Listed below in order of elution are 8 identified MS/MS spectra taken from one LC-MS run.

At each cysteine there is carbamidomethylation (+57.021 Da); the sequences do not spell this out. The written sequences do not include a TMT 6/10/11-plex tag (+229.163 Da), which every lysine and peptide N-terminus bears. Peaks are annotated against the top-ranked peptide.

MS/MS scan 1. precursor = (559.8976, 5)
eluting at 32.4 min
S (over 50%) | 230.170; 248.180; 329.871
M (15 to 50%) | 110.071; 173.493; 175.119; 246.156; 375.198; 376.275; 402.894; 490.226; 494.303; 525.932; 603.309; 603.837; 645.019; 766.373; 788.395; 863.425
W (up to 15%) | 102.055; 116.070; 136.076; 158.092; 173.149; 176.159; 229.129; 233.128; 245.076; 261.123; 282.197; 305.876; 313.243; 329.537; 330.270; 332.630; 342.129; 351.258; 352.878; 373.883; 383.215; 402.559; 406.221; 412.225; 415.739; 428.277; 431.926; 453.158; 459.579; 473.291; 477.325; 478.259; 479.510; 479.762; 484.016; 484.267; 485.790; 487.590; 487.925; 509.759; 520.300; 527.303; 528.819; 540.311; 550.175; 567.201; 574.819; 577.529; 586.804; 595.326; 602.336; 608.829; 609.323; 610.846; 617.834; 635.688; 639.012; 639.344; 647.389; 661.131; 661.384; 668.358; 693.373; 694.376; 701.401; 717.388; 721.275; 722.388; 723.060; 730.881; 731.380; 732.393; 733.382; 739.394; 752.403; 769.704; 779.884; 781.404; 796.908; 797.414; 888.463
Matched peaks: 175.119 -> y1 +R, 246.156 -> y2 +A, 375.198 -> y3 +E, 490.226 -> y4 +D, 603.309 -> y5 +I, 766.373 -> y6 +Y, 863.425 -> y7 +P, 610.846 -> y8^2 +K, 668.358 -> y9^2 +D, 781.404 -> y11^2 +PE, 494.303 -> b4^2, 329.871 -> b4^3, 383.215 -> b5^3 +C, 617.834 -> b6^2 +S, 412.225 -> b6^3, 730.881 -> b8^2 +PE, 487.590 -> b8^3, 788.395 -> b9^2 +D, 525.932 -> b9^3, 645.019 -> b10^3 +K, 158.092 -> y1-17, 229.129 -> y2-17, 602.336 -> y8-17^2, 428.277 -> b3-17^2, 485.790 -> b4-17^2, 608.829 -> b6-18^2, 609.323 -> b6-17^2, 779.884 -> b9-17^2, 233.128 -> PY-28 internal, 245.076 -> ED internal, 261.123 -> PY internal, 342.129 -> PED internal, 473.291 -> DK internal, 102.055 -> imm(E), 136.076 -> imm(Y), 230.170 -> cleaved tag, 487.925 -> b8^3 iso1, 731.380 -> b8^2 iso1
Candidate: KREDCSPEDKPYIDEAR, high, 99%

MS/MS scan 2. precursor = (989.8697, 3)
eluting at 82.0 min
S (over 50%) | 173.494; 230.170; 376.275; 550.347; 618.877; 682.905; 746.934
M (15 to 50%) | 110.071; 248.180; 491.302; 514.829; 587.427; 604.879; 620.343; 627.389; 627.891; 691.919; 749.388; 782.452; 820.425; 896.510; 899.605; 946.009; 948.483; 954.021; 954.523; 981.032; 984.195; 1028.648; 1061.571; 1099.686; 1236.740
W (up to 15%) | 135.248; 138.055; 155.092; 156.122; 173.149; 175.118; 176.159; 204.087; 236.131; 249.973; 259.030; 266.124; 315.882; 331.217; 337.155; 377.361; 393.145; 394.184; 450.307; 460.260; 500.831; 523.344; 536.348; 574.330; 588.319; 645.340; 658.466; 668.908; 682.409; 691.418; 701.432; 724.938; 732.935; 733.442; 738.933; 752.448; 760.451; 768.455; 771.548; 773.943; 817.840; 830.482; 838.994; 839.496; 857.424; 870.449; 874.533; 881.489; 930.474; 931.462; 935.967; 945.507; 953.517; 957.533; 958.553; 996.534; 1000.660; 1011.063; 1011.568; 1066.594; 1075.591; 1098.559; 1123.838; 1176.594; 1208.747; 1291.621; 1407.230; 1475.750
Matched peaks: 376.275 -> y1 +K, 491.302 -> y2 +D, 620.343 -> y3 +E, 749.388 -> y4 +E, 820.425 -> y5 +A, 948.483 -> y6 +Q, 1061.571 -> y7 +L, 1176.594 -> y8 +D, 1291.621 -> y9 +D, 1475.750 -> y11 +AL, 587.427 -> b1 +K, 658.466 -> b2 +A, 771.548 -> b3 +L, 899.605 -> b4 +Q, 450.307 -> b4^2, 1028.648 -> b5 +E, 514.829 -> b5^2, 1099.686 -> b6 +A, 550.347 -> b6^2, 1236.740 -> b7 +H, 618.877 -> b7^2, 682.905 -> b8^2 +Q, 746.934 -> b9^2 +Q, 782.452 -> b10^2 +A, 838.994 -> b11^2 +L, 896.510 -> b12^2 +D, 954.021 -> b13^2 +D, 930.474 -> y6-18, 931.462 -> y6-17, 857.424 -> y13-18^2, 773.943 -> b10-17^2, 830.482 -> b11-17^2, 945.507 -> b13-17^2, 1000.660 -> a5, 1208.747 -> a7, 984.195 -> precursor-17^3, 266.124 -> HQ internal, 394.184 -> HQQ internal, 110.071 -> imm(H), 230.170 -> cleaved tag, 839.496 -> b11^2 iso1, 946.009 -> b13-17^2 iso1, 954.523 -> b13^2 iso1
Candidate: KALQEAHQQALDDLQAEEDK, high, 99%

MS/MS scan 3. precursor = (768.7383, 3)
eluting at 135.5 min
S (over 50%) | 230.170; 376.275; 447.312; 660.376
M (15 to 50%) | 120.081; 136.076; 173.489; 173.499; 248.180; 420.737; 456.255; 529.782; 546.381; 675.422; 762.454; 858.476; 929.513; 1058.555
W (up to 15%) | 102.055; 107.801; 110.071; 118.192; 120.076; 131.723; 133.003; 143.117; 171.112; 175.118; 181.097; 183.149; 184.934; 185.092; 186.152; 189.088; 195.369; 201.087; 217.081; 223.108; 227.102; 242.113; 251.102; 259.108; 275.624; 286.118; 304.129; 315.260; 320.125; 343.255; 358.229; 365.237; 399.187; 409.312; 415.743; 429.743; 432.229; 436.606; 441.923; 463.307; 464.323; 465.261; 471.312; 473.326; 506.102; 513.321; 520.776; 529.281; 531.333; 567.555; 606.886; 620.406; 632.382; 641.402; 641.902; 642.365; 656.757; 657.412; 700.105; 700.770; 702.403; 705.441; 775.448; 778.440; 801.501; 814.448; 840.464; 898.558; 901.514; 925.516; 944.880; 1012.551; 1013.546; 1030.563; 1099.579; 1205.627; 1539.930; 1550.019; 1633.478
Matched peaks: 376.275 -> y1 +K, 447.312 -> y2 +A, 546.381 -> y3 +V, 675.422 -> y4 +E, 762.454 -> y5 +S, 925.516 -> y6 +Y, 1012.551 -> y7 +S, 1099.579 -> y8 +S, 343.255 -> b1 +L, 531.333 -> b3 +ST, 660.376 -> b4 +E, 858.476 -> b6 +PT, 929.513 -> b7 +A, 1058.555 -> b8 +E, 1205.627 -> b9 +F, 657.412 -> y4-18, 513.321 -> b3-18, 642.365 -> b4-18, 840.464 -> b6-18, 315.260 -> a1, 632.382 -> a4, 901.514 -> a7, 1030.563 -> a8, 143.117 -> VA-28 internal, 171.112 -> VA internal, 189.088 -> ST internal, 201.087 -> AE internal, 217.081 -> SE internal, 223.108 -> SY-28 internal, 227.102 -> EP internal, 251.102 -> SY internal, 399.187 -> EPTA internal, 102.055 -> imm(E), 120.081 -> imm(F), 136.076 -> imm(Y), 230.170 -> cleaved tag, 1013.546 -> y7 iso1
Candidate: LSTEPTAEFSSYSEVAK, high, 99%

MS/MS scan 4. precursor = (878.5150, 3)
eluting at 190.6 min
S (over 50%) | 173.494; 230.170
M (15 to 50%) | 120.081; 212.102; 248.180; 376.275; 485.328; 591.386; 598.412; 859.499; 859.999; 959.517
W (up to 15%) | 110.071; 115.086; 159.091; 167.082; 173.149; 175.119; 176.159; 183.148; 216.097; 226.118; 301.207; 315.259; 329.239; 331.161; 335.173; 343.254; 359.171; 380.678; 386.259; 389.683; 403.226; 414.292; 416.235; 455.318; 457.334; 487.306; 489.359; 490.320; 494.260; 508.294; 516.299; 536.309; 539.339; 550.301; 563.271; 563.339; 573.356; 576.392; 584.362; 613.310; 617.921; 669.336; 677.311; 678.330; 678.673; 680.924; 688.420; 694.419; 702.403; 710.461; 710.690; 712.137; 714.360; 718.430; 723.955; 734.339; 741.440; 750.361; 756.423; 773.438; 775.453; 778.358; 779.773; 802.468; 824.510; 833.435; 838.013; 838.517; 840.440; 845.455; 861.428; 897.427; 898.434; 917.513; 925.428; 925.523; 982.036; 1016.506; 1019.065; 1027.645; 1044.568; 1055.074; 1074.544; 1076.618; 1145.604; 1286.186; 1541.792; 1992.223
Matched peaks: 376.275 -> y1 +K, 539.339 -> y2 +Y, 702.403 -> y3 +Y, 773.438 -> y4 +A, 959.517 -> y5 +W, 1074.544 -> y6 +D, 343.254 -> b1 +L, 414.292 -> b2 +A, 485.328 -> b3 +A, 598.412 -> b4 +L, 824.510 -> b6 +PE, 591.386 -> b7^2 +K, 723.955 -> b10^2 +PPA, 838.013 -> b12^2 +ID, 315.259 -> a1, 457.334 -> a3, 494.260 -> PPAID internal, 584.362 -> PEK internal, 159.091 -> imm(W), 230.170 -> cleaved tag, 838.517 -> b12^2 iso1
Candidate: LAALPEKPPAIDWAYYK, high, 99%

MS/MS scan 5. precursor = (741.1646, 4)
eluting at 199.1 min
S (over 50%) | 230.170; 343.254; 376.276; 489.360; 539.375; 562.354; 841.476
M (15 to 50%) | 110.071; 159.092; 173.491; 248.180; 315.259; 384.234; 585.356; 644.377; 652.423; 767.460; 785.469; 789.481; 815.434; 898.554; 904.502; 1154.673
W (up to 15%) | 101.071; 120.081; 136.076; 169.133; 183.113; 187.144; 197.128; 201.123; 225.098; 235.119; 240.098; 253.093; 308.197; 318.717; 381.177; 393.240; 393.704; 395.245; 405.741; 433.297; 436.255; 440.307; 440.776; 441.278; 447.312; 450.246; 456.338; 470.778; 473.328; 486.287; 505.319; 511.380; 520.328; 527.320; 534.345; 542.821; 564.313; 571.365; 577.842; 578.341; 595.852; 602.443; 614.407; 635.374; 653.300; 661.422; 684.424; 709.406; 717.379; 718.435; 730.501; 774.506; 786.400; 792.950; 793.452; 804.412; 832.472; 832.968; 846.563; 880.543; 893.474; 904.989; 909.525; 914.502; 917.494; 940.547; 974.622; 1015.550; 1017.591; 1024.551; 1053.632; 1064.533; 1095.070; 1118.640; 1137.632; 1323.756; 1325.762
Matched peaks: 376.276 -> y1 +K, 562.354 -> y2 +W, 661.422 -> y3 +V, 774.506 -> y4 +L, 1154.673 -> y8, 577.842 -> y8^2, 486.287 -> b3 +AGQ, 585.356 -> b4 +V, 684.424 -> b5 +V, 785.469 -> b6 +T, 898.554 -> b7 +I, 767.460 -> b6-18, 880.543 -> b7-18, 381.177 -> PPAD internal, 101.071 -> imm(Q), 110.071 -> imm(H), 159.092 -> imm(W), 230.170 -> cleaved tag
Candidate: AGQVVTIWAAGAGATHSPPADLVWK, fairly high, 90%

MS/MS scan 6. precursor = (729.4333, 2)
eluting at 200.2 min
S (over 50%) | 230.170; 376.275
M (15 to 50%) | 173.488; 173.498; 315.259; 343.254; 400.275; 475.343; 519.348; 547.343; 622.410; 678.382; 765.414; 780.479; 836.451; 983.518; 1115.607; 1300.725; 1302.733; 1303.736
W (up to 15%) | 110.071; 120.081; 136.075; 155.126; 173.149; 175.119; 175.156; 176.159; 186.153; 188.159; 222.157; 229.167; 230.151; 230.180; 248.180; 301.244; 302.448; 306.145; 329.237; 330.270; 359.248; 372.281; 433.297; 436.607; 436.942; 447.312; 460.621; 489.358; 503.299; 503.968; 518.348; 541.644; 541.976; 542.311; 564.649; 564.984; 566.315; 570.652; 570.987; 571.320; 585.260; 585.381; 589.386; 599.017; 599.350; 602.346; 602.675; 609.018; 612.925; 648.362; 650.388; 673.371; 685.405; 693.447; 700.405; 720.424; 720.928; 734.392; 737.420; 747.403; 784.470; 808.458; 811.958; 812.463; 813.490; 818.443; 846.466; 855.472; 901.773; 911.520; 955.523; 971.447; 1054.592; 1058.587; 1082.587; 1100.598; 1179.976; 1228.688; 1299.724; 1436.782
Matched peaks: 376.275 -> y1 +K, 475.343 -> y2 +V, 622.410 -> y3 +F, 693.447 -> y4 +A, 780.479 -> y5 +S, 911.520 -> y6 +M, 1058.587 -> y7 +F, 1115.607 -> y8 +G, 343.254 -> b1 +L, 400.275 -> b2 +G, 547.343 -> b3 +F, 678.382 -> b4 +M, 765.414 -> b5 +S, 836.451 -> b6 +A, 983.518 -> b7 +F, 1082.587 -> b8 +V, 359.248 -> y1-17, 747.403 -> b5-18, 818.443 -> b6-18, 315.259 -> a1, 372.281 -> a2, 519.348 -> a3, 650.388 -> a4, 737.420 -> a5, 808.458 -> a6, 955.523 -> a7, 1054.592 -> a8, 720.424 -> precursor-18^2, 306.145 -> SAF internal, 120.081 -> imm(F), 230.170 -> cleaved tag, 720.928 -> precursor-18^2 iso1
Candidate: LGFMSAFVK, high, 99%

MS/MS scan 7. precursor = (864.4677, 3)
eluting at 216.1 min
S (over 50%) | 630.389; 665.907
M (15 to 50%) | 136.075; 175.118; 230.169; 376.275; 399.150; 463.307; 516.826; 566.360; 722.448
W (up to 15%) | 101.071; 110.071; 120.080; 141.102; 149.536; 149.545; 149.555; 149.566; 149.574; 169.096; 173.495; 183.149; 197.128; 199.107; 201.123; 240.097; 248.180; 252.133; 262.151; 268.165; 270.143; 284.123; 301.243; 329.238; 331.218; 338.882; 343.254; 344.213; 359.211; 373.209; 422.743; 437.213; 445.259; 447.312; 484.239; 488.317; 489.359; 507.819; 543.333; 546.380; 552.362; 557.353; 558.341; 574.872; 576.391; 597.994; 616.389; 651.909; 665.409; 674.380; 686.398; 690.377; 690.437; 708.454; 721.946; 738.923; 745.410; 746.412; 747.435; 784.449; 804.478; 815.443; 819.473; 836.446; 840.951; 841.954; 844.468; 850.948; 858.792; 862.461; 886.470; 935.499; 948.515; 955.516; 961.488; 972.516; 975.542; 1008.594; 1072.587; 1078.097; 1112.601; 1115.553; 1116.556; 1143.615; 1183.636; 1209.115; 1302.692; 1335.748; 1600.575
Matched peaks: 175.118 -> y1 +R, 437.213 -> y3 +FD, 738.923 -> y10^2, 344.213 -> b1 +N, 445.259 -> b2 +T, 558.341 -> b3 +L, 686.398 -> b4 +Q, 815.443 -> b5 +E, 886.470 -> b6 +A, 1115.553 -> b8 +ND, 1078.097 -> b15^2, 1209.115 -> b17^2 +FD, 844.468 -> y12-18^2, 858.792 -> precursor-17^3, 101.071 -> imm(Q), 120.080 -> imm(F), 230.169 -> cleaved tag, 1116.556 -> b8 iso1
Candidate: NTLQEANDILNNLKDFDR, fairly high, 90%

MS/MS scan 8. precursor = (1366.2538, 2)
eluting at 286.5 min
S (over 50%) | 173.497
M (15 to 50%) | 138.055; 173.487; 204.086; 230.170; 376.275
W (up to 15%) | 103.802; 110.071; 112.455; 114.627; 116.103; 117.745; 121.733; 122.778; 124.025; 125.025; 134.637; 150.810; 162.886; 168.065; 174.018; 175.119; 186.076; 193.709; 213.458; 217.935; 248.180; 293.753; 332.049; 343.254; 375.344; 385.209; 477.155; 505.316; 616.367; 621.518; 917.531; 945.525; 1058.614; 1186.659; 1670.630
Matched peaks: 376.275 -> y1 +K, 343.254 -> b1 +L, 616.367 -> b3 +LC, 945.525 -> b6 +ESL, 1058.614 -> b7 +L, 1186.659 -> b8 +Q, 917.531 -> a6, 230.170 -> cleaved tag
Candidate: LLCESLLQPGCQLESLWVK, fairly high, 90%

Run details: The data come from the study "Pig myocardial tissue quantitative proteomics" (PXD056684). The sample comes from Sus scrofa domesticus. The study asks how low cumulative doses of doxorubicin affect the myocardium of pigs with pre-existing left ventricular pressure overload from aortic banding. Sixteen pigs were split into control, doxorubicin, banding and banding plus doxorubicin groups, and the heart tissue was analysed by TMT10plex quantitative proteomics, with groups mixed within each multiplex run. Recorded for this sample: strain: Large White; material: myocardial tissue. The protease used was trypsin. Run on Orbitrap Fusion, fragmented with HCD.